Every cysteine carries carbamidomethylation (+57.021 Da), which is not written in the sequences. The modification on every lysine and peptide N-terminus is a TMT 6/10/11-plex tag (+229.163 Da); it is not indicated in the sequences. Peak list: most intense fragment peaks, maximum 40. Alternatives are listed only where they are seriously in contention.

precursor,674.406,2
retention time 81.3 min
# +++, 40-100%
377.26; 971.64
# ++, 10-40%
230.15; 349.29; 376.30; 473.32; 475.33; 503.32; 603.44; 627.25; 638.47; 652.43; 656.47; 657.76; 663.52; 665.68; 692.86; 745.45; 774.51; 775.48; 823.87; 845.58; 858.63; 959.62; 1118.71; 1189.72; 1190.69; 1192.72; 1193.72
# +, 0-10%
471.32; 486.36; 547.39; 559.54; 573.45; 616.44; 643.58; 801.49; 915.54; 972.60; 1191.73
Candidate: FPVVENGK
P(correct): 98%
Mods: only the fixed ones; Monoisotopic mass: 1346.7964 Da; Share of listed intensity explained: 38%; Bonds covered: 5 of 7; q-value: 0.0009; Source protein: Membrane cofactor protein (CD46, P15529); Species: Homo sapiens; Precursor neutral mass: 1346.797 Da; Order taken from the database: P2-V3, V4-E5
Peaks accounted for: 376.30 (y1), 547.39 (y3), 971.64 (y7), 486.36 (y7(2+)), 377.26 (b1), 573.45 (b3), 801.49 (b5), 915.54 (b6), 349.29 (a1), 665.68 (prec-18(2+))

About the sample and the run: The sample was sourced from Homo sapiens. Sample conditions: run type: fraction series; strain: Jurkat; material: cells; health: T-cell acute lymphoblastic leukemia cell line; time: 4 hours; tmt channels: vehicle (DMSO) x3, ALV1 1 µM, ALV2 1 µM; fraction: 23. For digestion, trypsin was used. The mass spectrometer used was Orbitrap Fusion Lumos, with CID as the fragmentation method. Fragment m/z values are accurate only to about 0.5.